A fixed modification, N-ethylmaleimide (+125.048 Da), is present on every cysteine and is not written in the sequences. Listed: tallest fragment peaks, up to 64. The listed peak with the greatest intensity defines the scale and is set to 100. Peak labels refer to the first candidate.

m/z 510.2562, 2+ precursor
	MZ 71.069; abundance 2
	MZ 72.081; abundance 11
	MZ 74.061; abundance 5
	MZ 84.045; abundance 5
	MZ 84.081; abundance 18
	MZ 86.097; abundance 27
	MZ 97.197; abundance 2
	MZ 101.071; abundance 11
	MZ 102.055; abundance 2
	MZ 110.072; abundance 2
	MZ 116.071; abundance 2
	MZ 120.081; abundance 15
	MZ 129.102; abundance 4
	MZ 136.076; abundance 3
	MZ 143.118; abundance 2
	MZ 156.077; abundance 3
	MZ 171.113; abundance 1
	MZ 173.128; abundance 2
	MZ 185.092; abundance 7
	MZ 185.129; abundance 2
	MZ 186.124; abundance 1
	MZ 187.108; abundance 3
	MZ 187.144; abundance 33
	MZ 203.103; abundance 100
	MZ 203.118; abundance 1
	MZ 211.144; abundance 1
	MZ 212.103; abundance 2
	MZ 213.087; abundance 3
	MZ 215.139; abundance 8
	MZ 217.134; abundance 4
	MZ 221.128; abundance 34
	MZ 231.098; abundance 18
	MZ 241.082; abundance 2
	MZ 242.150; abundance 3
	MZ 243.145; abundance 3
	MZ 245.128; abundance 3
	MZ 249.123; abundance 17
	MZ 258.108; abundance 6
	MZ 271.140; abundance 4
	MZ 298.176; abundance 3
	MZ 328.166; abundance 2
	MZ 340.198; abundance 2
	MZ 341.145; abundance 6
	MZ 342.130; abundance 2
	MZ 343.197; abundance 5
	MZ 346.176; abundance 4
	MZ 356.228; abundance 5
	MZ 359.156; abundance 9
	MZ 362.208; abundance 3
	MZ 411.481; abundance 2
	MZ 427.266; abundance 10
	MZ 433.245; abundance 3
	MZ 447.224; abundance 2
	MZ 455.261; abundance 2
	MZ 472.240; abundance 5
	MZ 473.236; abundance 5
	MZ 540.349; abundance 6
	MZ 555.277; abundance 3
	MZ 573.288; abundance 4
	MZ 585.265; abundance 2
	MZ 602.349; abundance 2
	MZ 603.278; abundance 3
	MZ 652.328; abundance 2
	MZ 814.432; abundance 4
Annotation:
ion	m/z
y2	203.103
a2	187.144
Imm-L/I	86.097
internal-ET	231.098
Imm-F	120.081
Imm-Q	101.071
internal-QET	359.156
b2	215.139
y2-H2O	185.092
internal-QET-H2O	341.145
internal-QE	258.108
b3	343.197
b4	472.240
a1	74.061
Imm-E-H2O	84.045
internal-PF-CO	217.134
internal-TPF	346.176
b5	573.288
internal-PF	245.128
b5-H2O	555.277
internal-ET-H2O	213.087
internal-IQ	242.150
Imm-E	102.055
internal-TPF-H2O	328.166
b6-H2O	652.328
y4	447.224
Ranking:
- TIQETPFPS	confident
Bond coverage: 5 of 8
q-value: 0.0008
Protein's organism: Caenorhabditis elegans
Termini: one end was not made by the enzyme
Order taken from the database: T1-I2, P6-F7, P8-S9

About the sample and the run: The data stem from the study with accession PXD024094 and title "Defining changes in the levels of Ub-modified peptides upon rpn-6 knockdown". Taxonomy: Caenorhabditis elegans. Conditions of this sample: material: whole worms; genotype: wild type; time: day 5 of adulthood; extract: diGly (K-ε-GG) peptide enrichment; treatment: vector RNAi (control). The digest was prepared with trypsin. MS instrument: Q Exactive HF | fragmentation: HCD.